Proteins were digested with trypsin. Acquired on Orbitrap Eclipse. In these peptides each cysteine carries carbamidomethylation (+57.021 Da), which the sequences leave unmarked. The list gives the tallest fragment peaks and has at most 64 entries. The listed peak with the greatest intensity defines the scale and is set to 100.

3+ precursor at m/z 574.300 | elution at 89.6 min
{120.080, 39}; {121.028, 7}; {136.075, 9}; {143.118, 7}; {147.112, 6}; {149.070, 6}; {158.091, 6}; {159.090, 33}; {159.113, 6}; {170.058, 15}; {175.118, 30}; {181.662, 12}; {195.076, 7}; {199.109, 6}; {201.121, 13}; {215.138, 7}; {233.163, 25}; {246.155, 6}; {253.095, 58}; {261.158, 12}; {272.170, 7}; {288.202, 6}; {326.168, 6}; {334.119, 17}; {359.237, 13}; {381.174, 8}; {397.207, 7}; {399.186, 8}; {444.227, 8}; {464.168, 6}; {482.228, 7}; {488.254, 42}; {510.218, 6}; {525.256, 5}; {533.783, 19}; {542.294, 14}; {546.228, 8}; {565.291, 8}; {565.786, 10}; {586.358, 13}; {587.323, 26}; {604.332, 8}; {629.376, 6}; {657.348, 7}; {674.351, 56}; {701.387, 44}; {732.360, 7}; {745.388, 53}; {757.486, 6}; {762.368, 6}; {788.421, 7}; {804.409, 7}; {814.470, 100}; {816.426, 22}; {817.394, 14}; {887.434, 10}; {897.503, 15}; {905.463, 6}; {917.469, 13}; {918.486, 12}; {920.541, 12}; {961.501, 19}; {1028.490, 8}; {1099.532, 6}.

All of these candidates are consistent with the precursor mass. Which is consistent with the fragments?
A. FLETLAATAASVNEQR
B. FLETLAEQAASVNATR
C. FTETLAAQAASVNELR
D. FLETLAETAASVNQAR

(D)

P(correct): 0.99
Ion assignments: 175.118 y1 | 246.155 y2 | 488.254 y4 | 587.323 y5 | 674.351 y6 | 745.388 y7 | 816.426 y8 | 917.469 y9 | 261.158 b2 | 604.332 b5 | 804.409 b7 | 905.463 b8 | 158.091 y1-NH3 | 1099.532 y11-H2O | 657.348 b6-H2O | 887.434 b8-H2O | 233.163 a2 | 120.080 F immonium